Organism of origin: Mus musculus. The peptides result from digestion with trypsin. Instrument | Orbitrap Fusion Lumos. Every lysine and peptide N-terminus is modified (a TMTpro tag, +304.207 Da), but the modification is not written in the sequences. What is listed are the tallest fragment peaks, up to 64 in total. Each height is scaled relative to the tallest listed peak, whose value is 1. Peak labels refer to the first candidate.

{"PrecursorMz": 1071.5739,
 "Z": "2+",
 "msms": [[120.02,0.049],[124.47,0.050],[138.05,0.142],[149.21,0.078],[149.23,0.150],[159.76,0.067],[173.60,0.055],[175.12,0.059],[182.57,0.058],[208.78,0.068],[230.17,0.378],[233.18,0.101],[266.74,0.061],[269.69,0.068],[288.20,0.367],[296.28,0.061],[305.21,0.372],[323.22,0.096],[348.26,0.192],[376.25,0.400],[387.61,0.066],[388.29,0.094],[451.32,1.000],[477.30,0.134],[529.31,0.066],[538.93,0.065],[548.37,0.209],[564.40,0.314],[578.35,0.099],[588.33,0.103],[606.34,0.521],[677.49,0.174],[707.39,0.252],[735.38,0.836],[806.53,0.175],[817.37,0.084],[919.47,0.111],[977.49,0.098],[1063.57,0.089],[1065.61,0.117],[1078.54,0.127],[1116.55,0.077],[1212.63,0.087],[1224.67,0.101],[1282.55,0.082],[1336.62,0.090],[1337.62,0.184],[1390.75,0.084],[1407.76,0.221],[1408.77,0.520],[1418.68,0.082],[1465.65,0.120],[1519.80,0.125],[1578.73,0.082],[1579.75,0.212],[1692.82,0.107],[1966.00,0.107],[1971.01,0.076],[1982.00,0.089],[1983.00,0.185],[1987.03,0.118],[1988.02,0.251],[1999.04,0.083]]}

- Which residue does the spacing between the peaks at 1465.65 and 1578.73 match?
  The observed gap, 113.08, agrees with the residue mass of leucine or isoleucine (L/I), 113.08.

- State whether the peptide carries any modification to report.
  Nope.

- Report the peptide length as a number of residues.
  Number of residues: 15.

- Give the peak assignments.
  {"y1 +K": 451.32, "y2 +I": 564.40, "y3 +L": 677.49, "y4 +E": 806.53, "y7 +GSD": 1065.61, "y11": 1407.76, "b1 +A": 376.25, "b2 +T": 477.30, "b3 +E": 606.34, "b4 +E": 735.38, "b6 +PS": 919.47, "b11": 1336.62, "b12 +E": 1465.65, "b13 +L": 1578.73, "y11-NH3": 1390.75, "b3-H2O": 588.33, "b9-H2O": 1116.55, "a1": 348.26, "a3": 578.35, "a4": 707.39, "intact tag": 305.21}

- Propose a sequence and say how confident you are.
  ATEEPSGTGSDELIK (99%)

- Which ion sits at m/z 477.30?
  The signal at m/z 477.30 corresponds to b2, namely the first 2 residues (AT), charge 1+.

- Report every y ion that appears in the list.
  y1, y2, y3, y4, y7 and y11.

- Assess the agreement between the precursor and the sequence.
  The expected m/z is 1071.5747, making the error -0.8 ppm.

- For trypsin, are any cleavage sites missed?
  No site was missed.